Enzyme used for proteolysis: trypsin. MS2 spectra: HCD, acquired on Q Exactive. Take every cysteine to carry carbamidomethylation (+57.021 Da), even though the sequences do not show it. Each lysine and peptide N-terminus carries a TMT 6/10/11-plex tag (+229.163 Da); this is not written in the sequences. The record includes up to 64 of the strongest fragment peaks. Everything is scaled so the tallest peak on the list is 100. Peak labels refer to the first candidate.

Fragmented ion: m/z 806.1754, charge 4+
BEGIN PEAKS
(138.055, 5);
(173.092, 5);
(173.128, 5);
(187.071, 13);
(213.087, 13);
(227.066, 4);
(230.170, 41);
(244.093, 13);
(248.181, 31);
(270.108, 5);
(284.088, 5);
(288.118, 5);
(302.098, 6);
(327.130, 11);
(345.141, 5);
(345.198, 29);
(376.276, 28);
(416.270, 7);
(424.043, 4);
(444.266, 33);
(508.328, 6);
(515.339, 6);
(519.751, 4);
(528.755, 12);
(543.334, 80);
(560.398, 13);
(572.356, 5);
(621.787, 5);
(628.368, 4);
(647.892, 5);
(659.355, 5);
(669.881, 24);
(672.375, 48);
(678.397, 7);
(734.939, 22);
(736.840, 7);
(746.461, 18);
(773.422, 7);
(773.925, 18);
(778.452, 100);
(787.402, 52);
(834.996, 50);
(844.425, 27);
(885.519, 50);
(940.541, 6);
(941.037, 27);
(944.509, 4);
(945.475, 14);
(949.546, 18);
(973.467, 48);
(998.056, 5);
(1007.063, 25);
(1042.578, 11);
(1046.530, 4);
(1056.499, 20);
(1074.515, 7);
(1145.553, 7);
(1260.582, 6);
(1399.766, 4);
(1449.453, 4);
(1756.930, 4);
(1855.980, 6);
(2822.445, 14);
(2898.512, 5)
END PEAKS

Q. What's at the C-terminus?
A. Lysine (K)

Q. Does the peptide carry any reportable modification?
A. Yes, deamidation on N5 and oxidation on M16.

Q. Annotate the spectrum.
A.
543.334  b3
787.402  b5
973.467  b7
672.375  b4
230.170  intact tag
444.266  b2
345.198  b1
376.276  y1
844.425  b6
1056.499  b8-H2O
746.461  y5
945.475  a7
560.398  y3
187.071  internal GE
244.093  internal DQ
327.130  internal DQT-H2O
416.270  a2
1145.553  b9
1074.515  b8
1260.582  b10
302.098  internal EN[+0.9840]G
508.328  y7²⁺
515.339  a3
288.118  internal GET
270.108  internal GET-H2O
572.356  y8²⁺
173.092  internal TA
284.088  internal EN[+0.9840]G-H2O
345.141  internal DQT
628.368  y9-NH3²⁺

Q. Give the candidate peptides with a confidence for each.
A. DVVEN[+0.9840]GETADQTLSLM[+15.9949]EQLRGEALK
Conf.: very likely, 90%
Other contenders: none close

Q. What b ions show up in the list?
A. b1, b2, b3, b4, b5, b6, b7, b8, b9 and b10.

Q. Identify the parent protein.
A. Glutamine--tRNA ligase (QARS1, P47897), residues 206 to 230.